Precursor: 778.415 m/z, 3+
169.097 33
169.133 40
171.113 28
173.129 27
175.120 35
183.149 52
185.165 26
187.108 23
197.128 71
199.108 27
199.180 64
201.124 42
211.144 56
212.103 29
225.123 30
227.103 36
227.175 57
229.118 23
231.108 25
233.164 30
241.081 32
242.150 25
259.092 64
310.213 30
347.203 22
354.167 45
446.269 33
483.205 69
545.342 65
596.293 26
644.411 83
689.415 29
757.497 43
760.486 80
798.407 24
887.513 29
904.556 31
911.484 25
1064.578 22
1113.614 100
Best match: [Gln->pyro-Glu]-QIEEIWEPIVPEAGLDALTVK
Confidence: highly likely, 90%
Modified residues: cyclisation to pyroglutamate on the N-terminus; Formula: C108H169N23O34; Calculated mass: 2332.2202 Da; Explained intensity: 26%; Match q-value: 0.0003; Taxon: Taeniopygia guttata; Order not fixed by the main ion series: Q1-I2, W6-V10, P11-E12, A13-K21
Peak identities:
m/z 1113.614: y11+
m/z 197.128: a2+
m/z 483.205: b4+
m/z 354.167: b3+
m/z 310.213: internal PIV
m/z 225.123: b2+
m/z 887.513: y9+
m/z 596.293: b5+
m/z 242.150: internal AGL

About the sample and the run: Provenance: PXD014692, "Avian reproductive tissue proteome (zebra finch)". The analysed material came from Taeniopygia guttata. Sample details: run type: fraction series; extract: RIPA buffer protein extract, SDS-PAGE in-gel tryptic digest. Digestion was done with trypsin. How were the spectra acquired? On Q Exactive, using HCD.